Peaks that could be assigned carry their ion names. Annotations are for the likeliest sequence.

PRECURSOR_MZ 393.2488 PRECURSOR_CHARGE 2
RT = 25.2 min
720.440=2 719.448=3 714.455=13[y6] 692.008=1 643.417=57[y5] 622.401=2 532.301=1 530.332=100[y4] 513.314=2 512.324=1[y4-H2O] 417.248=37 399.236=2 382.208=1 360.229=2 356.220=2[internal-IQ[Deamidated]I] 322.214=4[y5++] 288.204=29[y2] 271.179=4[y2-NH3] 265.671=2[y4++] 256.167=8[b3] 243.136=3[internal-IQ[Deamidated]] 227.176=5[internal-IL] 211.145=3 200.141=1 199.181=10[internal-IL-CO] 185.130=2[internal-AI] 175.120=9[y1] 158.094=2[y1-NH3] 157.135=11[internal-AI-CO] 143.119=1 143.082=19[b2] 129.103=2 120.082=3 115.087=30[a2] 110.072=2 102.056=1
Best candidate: AAIQ[Deamidated]ILR
Chance of being right: 0.75
Lower-ranked matches: AAIIQ[Deamidated]LR (0.20)
The order of two neighbouring residues is in doubt.

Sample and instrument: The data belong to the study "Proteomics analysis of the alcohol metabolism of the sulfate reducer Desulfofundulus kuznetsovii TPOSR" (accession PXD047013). The sample is from Desulfofundulus sp. TPOSR. Experimental condition: strain: TPOSR (DSM 110707); genome: GCF_011393055.1; material: cells; treatment: lactate (20 mM) as electron donor; time: mid-exponential phase. Cleavage enzyme: trypsin. MS2 spectra: HCD, acquired on Orbitrap Exploris 480.